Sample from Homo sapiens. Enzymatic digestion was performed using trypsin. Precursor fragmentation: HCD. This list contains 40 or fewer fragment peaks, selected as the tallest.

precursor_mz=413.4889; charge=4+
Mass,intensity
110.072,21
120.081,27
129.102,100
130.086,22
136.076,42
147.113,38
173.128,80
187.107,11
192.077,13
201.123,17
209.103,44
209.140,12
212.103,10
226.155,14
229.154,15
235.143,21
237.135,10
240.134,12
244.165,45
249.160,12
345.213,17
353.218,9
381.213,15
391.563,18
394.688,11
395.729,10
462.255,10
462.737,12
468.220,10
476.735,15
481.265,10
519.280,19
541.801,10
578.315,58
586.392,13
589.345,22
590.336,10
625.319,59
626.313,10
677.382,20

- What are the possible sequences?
  AHQEKPNFIIKTPK
Probability: 99%
Other contenders: nothing close

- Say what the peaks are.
  - 147.11: y1
- 244.17: y2
- 345.21: y3
- 586.39: y5
- 353.22: y9³⁺
- 395.73: y13⁴⁺
- 209.10: b2
- 476.74: b8²⁺
- 129.10: y1-H2O
- 130.09: y1-NH3
- 226.16: y2-H2O
- 394.69: b7-NH3²⁺
- 468.22: b8-NH3²⁺
- 110.07: imm H
- 120.08: imm F